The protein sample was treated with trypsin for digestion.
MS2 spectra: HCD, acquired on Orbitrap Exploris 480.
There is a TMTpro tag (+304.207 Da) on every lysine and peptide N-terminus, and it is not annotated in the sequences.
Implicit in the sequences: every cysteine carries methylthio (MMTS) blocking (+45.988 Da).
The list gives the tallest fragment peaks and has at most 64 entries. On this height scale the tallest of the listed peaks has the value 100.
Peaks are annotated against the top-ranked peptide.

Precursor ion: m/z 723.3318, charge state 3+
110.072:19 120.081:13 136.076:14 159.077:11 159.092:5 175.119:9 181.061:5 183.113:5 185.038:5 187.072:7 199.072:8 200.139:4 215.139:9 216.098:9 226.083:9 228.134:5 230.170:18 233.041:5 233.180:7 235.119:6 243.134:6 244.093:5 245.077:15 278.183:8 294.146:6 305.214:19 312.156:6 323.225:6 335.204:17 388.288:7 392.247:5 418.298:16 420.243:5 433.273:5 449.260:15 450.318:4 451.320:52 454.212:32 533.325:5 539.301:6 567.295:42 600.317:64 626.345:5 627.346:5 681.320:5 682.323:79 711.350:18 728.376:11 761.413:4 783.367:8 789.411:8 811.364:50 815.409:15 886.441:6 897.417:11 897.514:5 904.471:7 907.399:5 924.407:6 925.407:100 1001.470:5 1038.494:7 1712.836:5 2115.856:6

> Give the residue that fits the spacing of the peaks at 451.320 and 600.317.
The gap is 148.997, which matches cysteine (C) with methylthio (MMTS) blocking, residue mass 148.997.

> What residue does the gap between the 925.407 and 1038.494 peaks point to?
The residue mass of leucine or isoleucine (L/I) is 113.084, which matches the gap of 113.087.

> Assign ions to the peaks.
y1 451.320
y2 600.317
y3 728.376
y4 815.409
y5 886.441
y6 1001.470
b1 454.212
b2 567.295
b3 682.323
b4 811.364
b5 925.407
b6 1038.494
y3-NH3 711.350
b5-H2O 907.399
a2 539.301
a4 783.367
a5 897.417
internal AS 159.077
internal DA 187.072
internal NL-CO 200.139
internal LE-CO 215.139
internal SQ 216.098
internal EN-H2O 226.083
internal NL 228.134
internal LE 243.134
internal EN 244.093
internal DE 245.077
intact tag 305.214

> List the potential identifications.
* CLDENLEDASQCK, almost certain

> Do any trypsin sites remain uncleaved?
None present.